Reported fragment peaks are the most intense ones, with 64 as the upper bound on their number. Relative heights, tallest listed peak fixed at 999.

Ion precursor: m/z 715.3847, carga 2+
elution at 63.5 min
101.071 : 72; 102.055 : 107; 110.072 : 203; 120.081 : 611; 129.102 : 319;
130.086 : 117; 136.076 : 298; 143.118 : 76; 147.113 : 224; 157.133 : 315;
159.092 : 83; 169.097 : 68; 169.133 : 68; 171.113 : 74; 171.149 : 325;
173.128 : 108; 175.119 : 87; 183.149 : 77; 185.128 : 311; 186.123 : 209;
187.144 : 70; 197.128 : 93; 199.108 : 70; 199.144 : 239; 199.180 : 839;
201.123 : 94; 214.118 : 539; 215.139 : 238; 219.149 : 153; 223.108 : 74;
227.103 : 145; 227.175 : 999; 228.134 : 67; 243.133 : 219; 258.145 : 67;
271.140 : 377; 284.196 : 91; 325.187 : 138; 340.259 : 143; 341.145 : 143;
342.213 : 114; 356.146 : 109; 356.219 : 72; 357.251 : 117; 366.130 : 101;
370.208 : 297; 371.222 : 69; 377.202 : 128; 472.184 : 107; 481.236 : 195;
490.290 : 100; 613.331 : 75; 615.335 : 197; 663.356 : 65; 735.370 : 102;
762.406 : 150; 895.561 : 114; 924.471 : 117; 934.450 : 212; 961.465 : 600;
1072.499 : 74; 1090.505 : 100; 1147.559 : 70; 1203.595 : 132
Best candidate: ILLEPENMLTEK (confidence 99%)
Mods: none
Explained intensity: 39%
Backbone bonds with an ion: 7 of 11
Protein match: Serine/threonine-protein phosphatase 4 regulatory subunit 3 (flfl, Q9VFS5)
Location: 445-456
Protein's organism: Drosophila melanogaster
Fragment annotation: 102.06 (imm. E); 129.10 (y1-18); 130.09 (y1-17); 147.11 (y1); 199.18 (a2); 227.18 (b2); 258.15 (y2-18); 340.26 (b3); 341.15 (PEN internal); 356.15 (EPE internal); 356.22 (LLE internal); 377.20 (y3); 472.18 (PENM internal); 481.24 (y8^2); 490.29 (y4); 735.37 (y6); 961.47 (y8); 1072.50 (y9-18); 1090.51 (y9); 1203.60 (y10)

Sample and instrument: Source species: Drosophila melanogaster. Proteins were digested with trypsin. Fragmentation was carried out by HCD, with Q Exactive as the instrument.